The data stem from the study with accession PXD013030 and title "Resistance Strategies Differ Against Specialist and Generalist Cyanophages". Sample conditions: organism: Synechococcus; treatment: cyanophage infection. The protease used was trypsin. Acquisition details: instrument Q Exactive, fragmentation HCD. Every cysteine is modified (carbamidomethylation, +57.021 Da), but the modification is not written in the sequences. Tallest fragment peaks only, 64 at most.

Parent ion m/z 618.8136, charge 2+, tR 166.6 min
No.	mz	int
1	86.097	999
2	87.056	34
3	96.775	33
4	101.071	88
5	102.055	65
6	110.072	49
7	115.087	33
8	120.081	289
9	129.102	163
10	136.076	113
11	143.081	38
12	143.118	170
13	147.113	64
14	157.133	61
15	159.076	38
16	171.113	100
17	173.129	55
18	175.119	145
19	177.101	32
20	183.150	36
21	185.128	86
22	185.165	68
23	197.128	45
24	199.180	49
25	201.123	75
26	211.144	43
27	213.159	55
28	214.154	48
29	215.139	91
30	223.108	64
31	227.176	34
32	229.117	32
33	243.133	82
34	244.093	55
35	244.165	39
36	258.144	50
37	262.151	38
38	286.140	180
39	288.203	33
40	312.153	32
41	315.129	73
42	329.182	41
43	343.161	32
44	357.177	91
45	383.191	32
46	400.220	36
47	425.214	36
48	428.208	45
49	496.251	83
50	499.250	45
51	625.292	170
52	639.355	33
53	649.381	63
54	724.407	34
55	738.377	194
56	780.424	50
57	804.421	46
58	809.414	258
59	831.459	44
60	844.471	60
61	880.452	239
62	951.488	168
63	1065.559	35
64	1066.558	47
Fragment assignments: 175.119 [y1 +R], 262.151 [y2 +S], 425.214 [y3 +Y], 496.251 [y4 +A], 625.292 [y5 +E], 738.377 [y6 +L], 809.414 [y7 +A], 880.452 [y8 +A], 951.488 [y9 +A], 286.140 [b3 +GDI], 357.177 [b4 +A], 428.208 [b5 +A], 499.250 [b6 +A], 258.144 [a3], 329.182 [a4], 400.220 [a5], 115.087 [int. AA-CO], 143.081 [int. AA], 157.133 [int. IA-CO], 185.128 [int. IA], 201.123 [int. DI-CO], 215.139 [int. LE-CO], 229.117 [int. DI], 243.133 [int. LE], 86.097 [immonium L/I], 102.055 [immonium E], 136.076 [immonium Y]
Best hit: GDIAAALEAYSR (99%)
Modified residues: none; Matched intensity: 61%; Cleavages seen: 9 of 11; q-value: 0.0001; Observed mass: 1235.613 Da; Order not fixed by the main ion series: G1-I3